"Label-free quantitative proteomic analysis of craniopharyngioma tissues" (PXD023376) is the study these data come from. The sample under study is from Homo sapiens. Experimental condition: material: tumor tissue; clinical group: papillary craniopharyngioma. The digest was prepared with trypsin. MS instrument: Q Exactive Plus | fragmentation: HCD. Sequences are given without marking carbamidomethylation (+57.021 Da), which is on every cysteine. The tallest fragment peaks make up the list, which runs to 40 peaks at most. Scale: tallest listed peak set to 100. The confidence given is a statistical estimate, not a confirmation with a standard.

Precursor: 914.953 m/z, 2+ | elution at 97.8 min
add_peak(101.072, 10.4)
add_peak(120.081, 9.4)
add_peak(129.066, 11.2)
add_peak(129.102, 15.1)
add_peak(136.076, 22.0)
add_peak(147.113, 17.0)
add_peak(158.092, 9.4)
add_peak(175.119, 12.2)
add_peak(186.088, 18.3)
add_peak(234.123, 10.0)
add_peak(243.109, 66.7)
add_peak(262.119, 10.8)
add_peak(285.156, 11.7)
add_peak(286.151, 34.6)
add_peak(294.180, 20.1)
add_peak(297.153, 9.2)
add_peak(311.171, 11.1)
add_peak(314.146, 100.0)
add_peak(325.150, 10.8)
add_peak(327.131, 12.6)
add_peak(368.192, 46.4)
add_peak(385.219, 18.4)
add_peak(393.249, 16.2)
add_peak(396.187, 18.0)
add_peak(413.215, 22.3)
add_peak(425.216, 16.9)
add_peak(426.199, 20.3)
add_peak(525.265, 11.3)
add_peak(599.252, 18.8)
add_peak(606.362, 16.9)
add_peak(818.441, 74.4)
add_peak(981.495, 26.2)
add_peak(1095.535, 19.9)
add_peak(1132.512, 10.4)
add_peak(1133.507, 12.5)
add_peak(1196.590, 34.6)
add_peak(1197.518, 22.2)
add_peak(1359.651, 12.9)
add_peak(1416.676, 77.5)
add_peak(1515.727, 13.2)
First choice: GANAVGYTNYPDNVVFK
Confidence: good
Calculated monoisotopic mass: 1827.8792 Da
Intensity explained: 79%
Protein's organism: Homo sapiens
Neutral mass: 1827.891 Da
Order not fixed by the main ion series: G1-A2, P11-D12, N13-V14
Explained peaks: 147.113 [y1]; 294.180 [y2]; 393.249 [y3]; 606.362 [y5]; 818.441 [y7]; 981.495 [y8]; 1095.535 [y9]; 1196.590 [y10]; 1359.651 [y11]; 1416.676 [y12]; 1515.727 [y13]; 129.066 [b2]; 243.109 [b3]; 314.146 [b4]; 413.215 [b5]; 129.102 [y1-H2O]; 396.187 [b5-NH3]; 101.072 [a2]; 286.151 [a4]; 385.219 [a5]; 158.092 [internal-AN-CO]; 186.088 [internal-AN]; 285.156 [internal-NAV]; 327.131 [internal-PDN]; 426.199 [internal-PDNV]; 525.265 [internal-PDNVV]; 120.081 [immonium F]; 136.076 [immonium Y]